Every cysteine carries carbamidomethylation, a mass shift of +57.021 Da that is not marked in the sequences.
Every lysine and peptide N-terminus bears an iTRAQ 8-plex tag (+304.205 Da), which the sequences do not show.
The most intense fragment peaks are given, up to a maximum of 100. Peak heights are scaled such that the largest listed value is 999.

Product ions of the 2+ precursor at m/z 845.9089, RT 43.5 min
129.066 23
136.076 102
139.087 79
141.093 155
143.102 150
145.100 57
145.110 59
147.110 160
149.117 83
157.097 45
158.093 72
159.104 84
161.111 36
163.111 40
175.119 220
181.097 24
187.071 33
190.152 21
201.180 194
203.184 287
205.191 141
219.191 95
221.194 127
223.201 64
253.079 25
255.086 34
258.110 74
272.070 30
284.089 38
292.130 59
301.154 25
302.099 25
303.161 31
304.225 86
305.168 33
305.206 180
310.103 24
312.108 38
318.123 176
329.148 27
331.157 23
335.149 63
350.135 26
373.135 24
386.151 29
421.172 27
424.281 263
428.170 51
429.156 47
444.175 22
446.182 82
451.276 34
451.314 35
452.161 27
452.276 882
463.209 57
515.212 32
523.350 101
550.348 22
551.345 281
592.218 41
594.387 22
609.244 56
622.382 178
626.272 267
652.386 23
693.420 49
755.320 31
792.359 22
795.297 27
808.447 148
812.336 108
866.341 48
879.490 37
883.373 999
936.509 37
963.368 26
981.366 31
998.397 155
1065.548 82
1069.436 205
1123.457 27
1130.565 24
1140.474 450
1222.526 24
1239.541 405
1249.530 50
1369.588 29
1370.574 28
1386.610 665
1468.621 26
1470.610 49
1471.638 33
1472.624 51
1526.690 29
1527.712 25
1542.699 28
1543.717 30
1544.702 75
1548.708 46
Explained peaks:
mz,ion
175.119,y1 +R
335.149,y2 +C
463.209,y3 +Q
626.272,y4 +Y
755.320,y5 +E
812.336,y6 +G
883.373,y7 +A
998.397,y8 +D
1069.436,y9 +A
1140.474,y10 +A
1239.541,y11 +V
452.276,b1 +F
551.345,b2 +V
622.382,b3 +A
693.420,b4 +A
808.447,b5 +D
879.490,b6 +A
936.509,b7 +G
1065.548,b8 +E
158.093,y1-17
318.123,y2-17
446.182,y3-17
609.244,y4-17
866.341,y7-17
981.366,y8-17
1123.457,y10-17
1222.526,y11-17
424.281,a1
523.350,a2
594.387,a3
129.066,internal AG
187.071,internal AD
258.110,internal AAD
292.130,internal YQ
329.148,internal AADA
350.135,internal GEY
373.135,internal DAGE
421.172,internal EYQ
452.161,internal YQC
136.076,imm Y
Sequences that fit:
- FVAADAGEYQCR [0.99]
Molecular formula: C66[13C]7H111N20[15N]O23S; Theoretical neutral mass: 1689.8088 Da; Mass error: -3.3 ppm; Matched intensity: 59%; Cleavages seen: 11 of 11; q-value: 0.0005

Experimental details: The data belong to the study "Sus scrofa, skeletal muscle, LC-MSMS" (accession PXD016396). Origin (species): Sus scrofa domesticus. Sample details: run type: fraction series; strain: Duroc x Landrace x Large White crossbred; material: longissimus dorsi skeletal muscle; multiplexed diets: control (1.31% lysine), lysine deficiency (0.83% lysine), lysine rescue, pooled reference; fraction: 10. Enzyme: trypsin. Note that the data were acquired on Orbitrap Fusion with HCD fragmentation.